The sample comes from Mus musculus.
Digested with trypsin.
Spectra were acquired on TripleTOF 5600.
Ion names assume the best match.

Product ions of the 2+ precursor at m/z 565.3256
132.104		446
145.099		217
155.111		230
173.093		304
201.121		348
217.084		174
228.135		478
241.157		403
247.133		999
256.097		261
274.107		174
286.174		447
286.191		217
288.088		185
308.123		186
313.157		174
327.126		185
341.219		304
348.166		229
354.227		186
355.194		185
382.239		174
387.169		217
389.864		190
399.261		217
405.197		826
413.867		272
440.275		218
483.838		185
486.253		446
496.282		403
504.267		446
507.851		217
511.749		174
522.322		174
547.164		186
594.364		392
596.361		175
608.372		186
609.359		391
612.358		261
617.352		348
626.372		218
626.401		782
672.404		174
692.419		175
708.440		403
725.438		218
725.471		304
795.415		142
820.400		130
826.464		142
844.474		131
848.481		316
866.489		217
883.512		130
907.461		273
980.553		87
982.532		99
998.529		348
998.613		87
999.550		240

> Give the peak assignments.
mz,ion
132.104,y1
145.099,a2
173.093,b2
247.133,y2
286.174,b3
341.219,LLN internal
399.261,b4
405.197,y4
486.253,y5-18
496.282,b5-17
504.267,y5
608.372,b6-18
609.359,b6-17
617.352,y6
708.440,b7-17
826.464,y8-18
844.474,y8
866.489,b9-17
883.512,b9
980.553,b10-18

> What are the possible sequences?
1. TALLNLVGTDL (firm)